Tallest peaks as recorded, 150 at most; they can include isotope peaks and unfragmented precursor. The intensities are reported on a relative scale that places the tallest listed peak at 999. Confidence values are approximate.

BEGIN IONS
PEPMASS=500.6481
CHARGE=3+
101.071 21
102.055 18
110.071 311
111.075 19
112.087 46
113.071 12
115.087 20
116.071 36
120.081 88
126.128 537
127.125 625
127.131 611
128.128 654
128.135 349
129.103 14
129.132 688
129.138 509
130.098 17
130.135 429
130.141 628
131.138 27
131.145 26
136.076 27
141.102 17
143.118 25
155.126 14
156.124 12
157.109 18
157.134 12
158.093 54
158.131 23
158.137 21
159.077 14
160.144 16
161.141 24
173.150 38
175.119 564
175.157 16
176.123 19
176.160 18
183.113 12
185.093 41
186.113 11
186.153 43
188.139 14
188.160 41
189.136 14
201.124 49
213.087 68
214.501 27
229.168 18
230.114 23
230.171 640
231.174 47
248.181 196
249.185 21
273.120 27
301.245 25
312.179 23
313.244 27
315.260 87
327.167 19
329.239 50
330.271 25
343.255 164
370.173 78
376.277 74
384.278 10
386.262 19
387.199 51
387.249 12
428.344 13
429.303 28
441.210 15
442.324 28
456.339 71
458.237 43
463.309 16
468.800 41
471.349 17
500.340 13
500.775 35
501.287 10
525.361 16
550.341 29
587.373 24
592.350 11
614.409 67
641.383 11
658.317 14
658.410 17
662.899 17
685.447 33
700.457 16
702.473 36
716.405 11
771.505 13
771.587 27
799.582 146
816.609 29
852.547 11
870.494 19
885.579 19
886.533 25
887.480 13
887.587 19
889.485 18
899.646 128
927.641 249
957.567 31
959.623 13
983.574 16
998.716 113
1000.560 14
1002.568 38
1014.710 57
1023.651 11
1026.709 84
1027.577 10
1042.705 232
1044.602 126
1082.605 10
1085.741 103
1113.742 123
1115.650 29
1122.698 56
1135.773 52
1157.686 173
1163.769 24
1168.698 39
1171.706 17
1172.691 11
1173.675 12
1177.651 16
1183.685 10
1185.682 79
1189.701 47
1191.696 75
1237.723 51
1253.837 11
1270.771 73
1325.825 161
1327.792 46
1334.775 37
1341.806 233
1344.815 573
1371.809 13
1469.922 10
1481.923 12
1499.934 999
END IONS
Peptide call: (tmt)-LLSAAK(tmt)APDR - 99%
Modified residues: a TMT 6/10/11-plex tag on the N-terminus and a TMT 6/10/11-plex tag on K6; Molecular formula: C61[13C]8H120N16[15N]2O18; Theoretical neutral mass: 1498.9237 Da; Bonds covered: 8 of 9; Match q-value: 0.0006; Order taken from the database: P8-D9
Peak annotations:
| m/z | ion |
|---|---|
| 175.12 | y1 |
| 387.20 | y3 |
| 458.24 | y4 |
| 886.53 | y6 |
| 957.57 | y7 |
| 1044.60 | y8 |
| 1157.69 | y9 |
| 343.26 | b1 |
| 456.34 | b2 |
| 614.41 | b4 |
| 685.45 | b5 |
| 1042.71 | b6 |
| 1113.74 | b7 |
| 1325.83 | b9 |
| 157.11 | y1-H2O |
| 158.09 | y1-NH3 |
| 273.12 | y2-NH3 |
| 370.17 | y3-NH3 |
| 441.21 | y4-NH3 |
| 1027.58 | y8-NH3 |
| 525.36 | b3-H2O |
| 315.26 | a1 |
| 428.34 | a2 |
| 1014.71 | a6 |
| 1085.74 | a7 |
| 1499.93 | precursor |
| 230.11 | internal SAA |
| 500.34 | internal AAK(tmt) |
| 587.37 | internal SAAK(tmt) |
| 641.38 | internal K(tmt)APD |
| 112.09 | immonium R-NH3 |
| 230.17 | tag ion |
| 126.13 | tag reporter |
| 127.13 | tag reporter |
| 127.13 | tag reporter |
| 128.13 | tag reporter |
| 128.14 | tag reporter |
| 129.13 | tag reporter |
| 129.14 | tag reporter |
| 130.14 | tag reporter |
| 130.14 | tag reporter |
| 131.14 | tag reporter |
| 131.15 | tag reporter |
| 176.12 | y1 isotope |
| 231.17 | tag ion isotope |

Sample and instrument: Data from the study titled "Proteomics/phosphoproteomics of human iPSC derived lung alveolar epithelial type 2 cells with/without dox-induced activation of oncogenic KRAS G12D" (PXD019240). Species: Homo sapiens. Experimental condition: strain: iPSC line with NKX2-1 GFP and SFTPC tdTomato reporters; material: iPSC-derived alveolar epithelial type 2 cells; genotype: doxycycline-inducible KRAS G12D in AAVS1; extract: whole proteome; tmt mix: doxycycline vs vehicle. Enzyme: trypsin. Mass spectrometer: Q Exactive HF-X. Fragments with a clear isotope pattern were recalculated as singly charged ions.